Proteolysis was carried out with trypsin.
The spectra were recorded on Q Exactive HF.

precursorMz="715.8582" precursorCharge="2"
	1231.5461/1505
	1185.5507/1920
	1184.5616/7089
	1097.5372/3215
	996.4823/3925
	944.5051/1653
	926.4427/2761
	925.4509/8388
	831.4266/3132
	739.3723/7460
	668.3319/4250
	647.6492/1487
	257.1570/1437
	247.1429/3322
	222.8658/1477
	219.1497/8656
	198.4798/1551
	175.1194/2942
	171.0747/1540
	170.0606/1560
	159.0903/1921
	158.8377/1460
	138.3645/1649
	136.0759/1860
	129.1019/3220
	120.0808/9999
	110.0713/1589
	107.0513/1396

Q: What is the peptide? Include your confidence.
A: FVSTAWASASTFR
Conf.: confident

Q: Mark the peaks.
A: 120.0808 Imm-F, 159.0903 Imm-W, 175.1194 y1, 219.1497 a2, 247.1429 b2, 668.3319 y6, 739.3723 y7, 925.4509 y8, 996.4823 y9, 1097.5372 y10, 1184.5616 y11

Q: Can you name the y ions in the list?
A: y1, y6, y7, y8, y9, y10 and y11.

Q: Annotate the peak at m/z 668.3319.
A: The signal at m/z 668.3319 is annotated y6: the last 6 residues (SASTFR), charge 1+.

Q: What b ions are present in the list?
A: b2.